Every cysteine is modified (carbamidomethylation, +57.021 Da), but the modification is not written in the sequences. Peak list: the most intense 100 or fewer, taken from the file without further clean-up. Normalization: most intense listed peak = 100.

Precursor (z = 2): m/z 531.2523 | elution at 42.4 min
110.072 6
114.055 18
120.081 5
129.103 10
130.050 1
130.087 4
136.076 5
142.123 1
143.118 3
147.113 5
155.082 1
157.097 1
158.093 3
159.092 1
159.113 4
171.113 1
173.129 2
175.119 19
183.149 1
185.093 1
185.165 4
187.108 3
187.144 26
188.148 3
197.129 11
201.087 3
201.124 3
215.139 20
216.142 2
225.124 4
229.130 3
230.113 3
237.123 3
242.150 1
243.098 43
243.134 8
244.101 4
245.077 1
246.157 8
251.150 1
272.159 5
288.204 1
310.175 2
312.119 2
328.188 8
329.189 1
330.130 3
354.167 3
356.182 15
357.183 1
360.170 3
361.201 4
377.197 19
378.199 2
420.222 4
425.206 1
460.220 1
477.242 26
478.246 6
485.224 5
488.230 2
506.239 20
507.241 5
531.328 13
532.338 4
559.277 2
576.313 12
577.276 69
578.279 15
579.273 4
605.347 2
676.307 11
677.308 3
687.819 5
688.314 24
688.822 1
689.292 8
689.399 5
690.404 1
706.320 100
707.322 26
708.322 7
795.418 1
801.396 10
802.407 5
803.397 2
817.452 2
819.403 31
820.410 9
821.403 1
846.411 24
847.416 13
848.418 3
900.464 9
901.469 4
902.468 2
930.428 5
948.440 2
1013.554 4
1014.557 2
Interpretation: [Acetyl]-AEIEAEMAR [99%]
Elemental formula: C43H72N12O17S; Calculated monoisotopic mass: 1060.4859 Da; Intensity explained: 63%; Cleavages seen: 8 of 8; From protein: Developmentally-regulated GTP-binding protein 1 (DRG1, Q9Y295); Protein positions: 9-17; Taxon: Homo sapiens; Order not shown by the fragments: none
Fragment ions: 114.055 [b1], 158.093 [y1-NH3], 175.119 [y1], 201.087 [internal-EA], 215.139 [internal-EI-CO], 216.142 [internal-EI-CO+i], 225.124 [internal-EI-H2O], 229.130 [y2-NH3], 243.098 [b2], 243.134 [internal-EI], 244.101 [b2+i], 246.157 [y2], 312.119 [internal-EAE-H2O], 328.188 [a3], 329.189 [a3+i], 330.130 [internal-EAE], 356.182 [b3], 357.183 [b3+i], 360.170 [y3-NH3], 377.197 [y3], 378.199 [y3+i], 485.224 [b4], 488.230 [y4-H2O], 506.239 [y4], 507.241 [y4+i], 577.276 [y5], 578.279 [y5+i], 688.314 [y6-H2O], 689.292 [y6-NH3], 706.320 [y6], 707.322 [y6+i], 708.322 [y6+2i], 801.396 [y7-H2O], 819.403 [y7], 820.410 [y7+i], 930.428 [y8-H2O], 948.440 [y8]

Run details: The sample was taken from Homo sapiens. The fragmentation method was HCD.